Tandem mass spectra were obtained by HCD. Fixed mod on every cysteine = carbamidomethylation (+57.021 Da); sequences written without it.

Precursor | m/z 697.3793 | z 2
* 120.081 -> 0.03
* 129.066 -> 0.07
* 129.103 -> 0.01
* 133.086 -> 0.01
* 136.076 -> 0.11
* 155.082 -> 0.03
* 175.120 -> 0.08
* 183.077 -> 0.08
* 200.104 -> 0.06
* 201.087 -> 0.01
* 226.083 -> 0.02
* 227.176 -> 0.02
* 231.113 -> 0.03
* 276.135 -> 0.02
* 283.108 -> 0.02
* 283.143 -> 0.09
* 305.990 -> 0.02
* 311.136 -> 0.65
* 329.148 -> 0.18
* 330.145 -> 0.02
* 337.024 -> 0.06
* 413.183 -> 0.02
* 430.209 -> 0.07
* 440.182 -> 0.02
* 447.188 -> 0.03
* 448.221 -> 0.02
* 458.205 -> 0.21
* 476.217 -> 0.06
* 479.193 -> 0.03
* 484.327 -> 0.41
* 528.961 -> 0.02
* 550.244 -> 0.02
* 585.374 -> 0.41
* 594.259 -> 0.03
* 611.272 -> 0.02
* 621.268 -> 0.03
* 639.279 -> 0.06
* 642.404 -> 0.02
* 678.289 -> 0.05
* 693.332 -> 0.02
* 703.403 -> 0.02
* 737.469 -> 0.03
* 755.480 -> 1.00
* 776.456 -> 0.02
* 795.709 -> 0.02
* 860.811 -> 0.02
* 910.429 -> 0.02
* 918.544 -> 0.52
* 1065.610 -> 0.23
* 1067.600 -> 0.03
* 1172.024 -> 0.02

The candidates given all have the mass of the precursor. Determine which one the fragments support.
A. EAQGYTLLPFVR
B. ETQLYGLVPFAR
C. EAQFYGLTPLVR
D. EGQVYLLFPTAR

Result: C, EAQFYGLTPLVR.

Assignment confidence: 0.99
Explained peaks: F immonium at 120.081, Y immonium at 136.076, y_1 at 175.120, b_2-H2O at 183.077, int. AQ at 200.104, b_2 at 201.087, int. QF at 276.135, b_3-H2O at 311.136, b_3 at 329.148, a_4 at 448.221, b_4-H2O at 458.205, b_4 at 476.217, y_4 at 484.327, y_5 at 585.374, b_5-H2O at 621.268, b_5 at 639.279, b_6-H2O at 678.289, y_7-H2O at 737.469, y_7 at 755.480, b_8 at 910.429, y_8 at 918.544, y_9 at 1065.610